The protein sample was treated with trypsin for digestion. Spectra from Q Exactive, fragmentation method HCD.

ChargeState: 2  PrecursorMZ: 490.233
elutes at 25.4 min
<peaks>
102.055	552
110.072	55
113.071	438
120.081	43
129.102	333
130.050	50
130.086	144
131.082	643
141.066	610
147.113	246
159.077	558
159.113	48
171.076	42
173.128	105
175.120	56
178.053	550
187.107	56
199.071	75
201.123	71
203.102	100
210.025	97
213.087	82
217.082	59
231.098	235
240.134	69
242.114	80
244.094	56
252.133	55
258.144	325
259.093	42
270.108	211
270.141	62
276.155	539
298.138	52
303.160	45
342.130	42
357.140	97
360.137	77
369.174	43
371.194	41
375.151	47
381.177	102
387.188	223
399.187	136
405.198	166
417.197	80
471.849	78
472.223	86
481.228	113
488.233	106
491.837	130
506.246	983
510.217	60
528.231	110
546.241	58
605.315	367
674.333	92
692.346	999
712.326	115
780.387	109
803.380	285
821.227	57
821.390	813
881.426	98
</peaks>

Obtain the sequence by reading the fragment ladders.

The precursor ion (m/z 490.233, charge 2+) has a neutral mass of 978.451 Da.

We read the y series from the C-terminus, starting from water plus a proton (19.018):
y1 147.113: +128.095 = K
y2 276.155: +129.042 = E
y3 405.198: +129.043 = E
y4 506.246: +101.048 = T
y5 605.315: +99.069 = V
y6 692.346: +87.031 = S
y7 821.390: +129.044 = E
Beyond the last y ion, up to the whole peptide (MH+): 158.07 = a gap that may be A + S, or G + T (this step gives no order)

For the b series, read from the N-terminus and start from a proton (1.007):
b2 159.077: +158.070 = a gap that may be A + S, or G + T (this step gives no order)
b4 375.151: +216.074 = a gap that may be D + T, or E + S (this step gives no order)

So far the sequence reads {158.070}ESVTEEK, with masses in place of the unread parts.

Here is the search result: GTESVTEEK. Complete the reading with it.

158.070: GT, 158.069 by calculation
Calculated mass 978.451 Da; observed 978.451 Da.

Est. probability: 0.99
Marked peaks: 692.346 y6; 506.246 y4; 821.390 y7; 131.082 a2; 141.066 b2-H2O; 159.077 b2; 102.055 imm(E); 276.155 y2; 605.315 y5; 129.102 y1-H2O; 258.144 y2-H2O; 803.380 y7-H2O; 147.113 y1; 231.098 internal TE; 387.188 y3-H2O; 270.108 b3-H2O; 405.198 y3; 130.086 y1-NH3; 481.228 parent-H2O++; 488.233 y4-H2O; 173.128 internal VT-CO; 203.102 internal TE-CO; 357.140 b4-H2O; 674.333 y6-H2O; 213.087 internal TE-H2O; 417.197 internal TESV; 360.137 internal TEE; 199.071 internal ES-H2O; 201.123 internal VT; 217.082 internal ES; 187.107 internal SV; 159.113 internal SV-CO; 375.151 b4; 303.160 y5++; 342.130 internal TEE-H2O; 259.093 internal EE